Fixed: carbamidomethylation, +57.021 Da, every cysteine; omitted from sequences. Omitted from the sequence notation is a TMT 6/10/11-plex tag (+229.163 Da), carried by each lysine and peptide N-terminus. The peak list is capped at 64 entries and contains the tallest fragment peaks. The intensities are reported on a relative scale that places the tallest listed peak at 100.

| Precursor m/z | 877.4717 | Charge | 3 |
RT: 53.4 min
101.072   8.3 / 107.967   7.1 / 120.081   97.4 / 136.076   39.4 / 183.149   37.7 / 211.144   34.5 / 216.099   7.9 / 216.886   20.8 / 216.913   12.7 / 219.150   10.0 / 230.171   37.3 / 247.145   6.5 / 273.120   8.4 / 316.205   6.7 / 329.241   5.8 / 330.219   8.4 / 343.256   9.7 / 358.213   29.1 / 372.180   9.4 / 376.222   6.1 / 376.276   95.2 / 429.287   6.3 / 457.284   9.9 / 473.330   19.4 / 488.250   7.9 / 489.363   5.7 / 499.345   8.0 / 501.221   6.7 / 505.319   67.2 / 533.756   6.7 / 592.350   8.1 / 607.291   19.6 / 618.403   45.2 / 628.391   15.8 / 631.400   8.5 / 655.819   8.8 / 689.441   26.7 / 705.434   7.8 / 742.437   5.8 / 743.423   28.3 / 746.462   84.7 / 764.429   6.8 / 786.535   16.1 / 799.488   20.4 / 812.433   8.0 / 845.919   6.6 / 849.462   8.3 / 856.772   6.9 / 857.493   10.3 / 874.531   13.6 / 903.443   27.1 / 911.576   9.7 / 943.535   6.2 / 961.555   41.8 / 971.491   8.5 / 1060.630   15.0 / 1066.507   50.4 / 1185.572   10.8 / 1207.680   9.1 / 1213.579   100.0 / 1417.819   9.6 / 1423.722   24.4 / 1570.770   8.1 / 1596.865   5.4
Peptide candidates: {"LGVEN[Deamidated]CYFPIFVSQGALEK": "99%"}
Elemental formula: C116[13C]8H190N24[15N]2O34S
Calculated mass: 2629.3868 Da
Backbone bonds with an ion: 16 of 18
Order not shown by the fragments: G2-V3, P9-I10
Marked peaks: 1213.579 (b8); 120.081 (F immonium); 376.276 (y1); 746.462 (y5); 505.319 (y2); 1066.507 (b7); 618.403 (y3); 961.555 (y7); 136.076 (Y immonium); 183.149 (int(PI-CO)); 230.171 (cleaved tag); 211.144 (int(PI)); 358.213 (int(FPI)); 743.423 (b5); 903.443 (b6); 689.441 (y4); 1423.722 (b10); 628.391 (b4); 1060.630 (y8); 874.531 (y6); 857.493 (y6-NH3); 219.150 (int(FV-CO)); 457.284 (int(PIFV)); 343.256 (b1); 1417.819 (y11); 1207.680 (y9); 273.120 (int(SQG)); 101.072 (Q immonium); 1570.770 (b11); 499.345 (b3); 216.099 (int(SQ)); 247.145 (int(FV)); 943.535 (y7-H2O)

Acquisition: The analysed material came from Rattus norvegicus. Digestion of the proteins employed trypsin. Which instrument and fragmentation? Q Exactive HF and HCD.